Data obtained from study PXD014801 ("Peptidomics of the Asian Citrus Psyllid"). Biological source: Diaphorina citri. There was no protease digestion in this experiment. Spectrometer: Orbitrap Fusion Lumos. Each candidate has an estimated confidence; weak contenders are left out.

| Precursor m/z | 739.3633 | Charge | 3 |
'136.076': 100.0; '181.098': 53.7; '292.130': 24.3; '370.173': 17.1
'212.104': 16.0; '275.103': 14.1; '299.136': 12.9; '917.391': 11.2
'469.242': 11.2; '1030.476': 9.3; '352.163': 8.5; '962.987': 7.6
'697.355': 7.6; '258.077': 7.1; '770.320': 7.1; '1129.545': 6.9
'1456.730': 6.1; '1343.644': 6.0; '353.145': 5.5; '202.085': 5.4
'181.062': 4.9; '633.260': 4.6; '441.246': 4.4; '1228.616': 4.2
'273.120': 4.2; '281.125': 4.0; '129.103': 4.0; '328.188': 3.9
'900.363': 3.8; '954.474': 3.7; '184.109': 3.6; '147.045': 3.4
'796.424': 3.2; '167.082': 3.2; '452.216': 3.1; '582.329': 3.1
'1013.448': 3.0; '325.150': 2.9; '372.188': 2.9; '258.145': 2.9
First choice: YQPNSAVLDVVIFHRDDNN (99%)
PTMs: none
Bonds covered: 9 of 18
Species: Diaphorina citri
Neutral mass: 2215.068 Da
What each peak is: 136.076 is immonium Y, 184.109 is PN-CO internal, 202.085 is NS internal, 212.104 is PN internal, 258.145 is SAV internal, 273.120 is NSA internal, 275.103 is b2-NH3, 281.125 is PNS-H2O internal, 292.130 is b2, 299.136 is PNS internal, 328.188 is VLD internal, 370.173 is PNSA internal, 372.188 is NSAV internal, 469.242 is PNSAV internal, 582.329 is PNSAVL internal, 633.260 is y5, 770.320 is y6, 900.363 is y7-NH3, 917.391 is y7, 954.474 is y17-NH3++, 962.987 is y17++, 1013.448 is y8-NH3, 1030.476 is y8, 1129.545 is y9, 1228.616 is y10, 1343.644 is y11, 1456.730 is y12